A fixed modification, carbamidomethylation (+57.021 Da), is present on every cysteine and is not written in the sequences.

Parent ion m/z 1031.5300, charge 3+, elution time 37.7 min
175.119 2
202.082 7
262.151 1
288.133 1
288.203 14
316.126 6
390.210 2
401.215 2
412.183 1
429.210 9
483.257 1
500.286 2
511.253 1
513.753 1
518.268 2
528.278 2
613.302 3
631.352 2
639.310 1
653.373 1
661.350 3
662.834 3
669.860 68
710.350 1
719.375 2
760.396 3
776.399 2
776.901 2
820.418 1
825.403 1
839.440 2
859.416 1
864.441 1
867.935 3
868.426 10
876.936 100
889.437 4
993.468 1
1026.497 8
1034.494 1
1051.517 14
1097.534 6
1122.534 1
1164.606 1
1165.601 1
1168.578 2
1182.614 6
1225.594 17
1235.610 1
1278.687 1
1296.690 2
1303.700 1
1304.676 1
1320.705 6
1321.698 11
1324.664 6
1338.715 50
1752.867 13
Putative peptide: AKLDNARQSAERNSNLVGAAHEELQQSR - confident, 99%
PTMs: none; Formula: C125H210N46O46; Residues the ladder does not order: A1-A10, E11-R12, N13-S14
Fragment assignments: y1 = 175.12 | internal-NS = 202.08 | y2 = 262.15 | internal-NSN = 316.13 | y3 = 390.21 | internal-NSNL = 429.21 | y8^2 = 513.75 | y4 = 518.27 | b10^2 = 528.28 | y11^2 = 613.30 | y5 = 631.35 | y12^2 = 662.83 | y13^2 = 719.38 | y6 = 760.40 | y14^2 = 776.40 | y14^2+i = 776.90 | y16-18^2 = 867.94 | y16-17^2 = 868.43 | y16^2 = 876.94 | y7 = 889.44 | y8 = 1026.50 | y9 = 1097.53 | y10 = 1168.58 | y11 = 1225.59 | y12 = 1324.66 | y16 = 1752.87

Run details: Sample: Homo sapiens. The fragmentation method was HCD.